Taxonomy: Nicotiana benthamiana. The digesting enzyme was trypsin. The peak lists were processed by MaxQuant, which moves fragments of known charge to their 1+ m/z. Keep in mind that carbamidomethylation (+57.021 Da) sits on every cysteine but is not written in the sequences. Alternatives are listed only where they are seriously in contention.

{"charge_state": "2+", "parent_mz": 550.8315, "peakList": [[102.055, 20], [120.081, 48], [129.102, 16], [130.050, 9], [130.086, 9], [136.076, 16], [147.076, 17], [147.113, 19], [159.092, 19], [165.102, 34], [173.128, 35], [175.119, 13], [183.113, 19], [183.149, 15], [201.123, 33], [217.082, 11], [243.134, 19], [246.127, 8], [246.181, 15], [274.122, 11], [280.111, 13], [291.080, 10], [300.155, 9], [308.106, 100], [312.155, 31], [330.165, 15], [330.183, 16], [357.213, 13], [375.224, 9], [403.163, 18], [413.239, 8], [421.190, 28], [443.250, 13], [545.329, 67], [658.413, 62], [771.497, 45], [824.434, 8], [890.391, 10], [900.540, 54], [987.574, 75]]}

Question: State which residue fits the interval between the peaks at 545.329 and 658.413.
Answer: Gap 113.084: leucine or isoleucine (L/I), residue mass 113.084.

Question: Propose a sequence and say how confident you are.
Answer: LSELLGLEVK (99%)

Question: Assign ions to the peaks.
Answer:
  147.11 y1
  246.18 y2
  375.22 y3
  545.33 y5
  658.41 y6
  771.50 y7
  900.54 y8
  987.57 y9
  201.12 b2
  330.17 b3
  443.25 b4
  129.10 y1-H2O
  130.09 y1-NH3
  357.21 y3-H2O
  183.11 b2-H2O
  312.16 b3-H2O
  173.13 a2
  217.08 internal SE
  243.13 internal EL
  300.16 internal GLE
  413.24 internal ELLG
  102.06 imm. E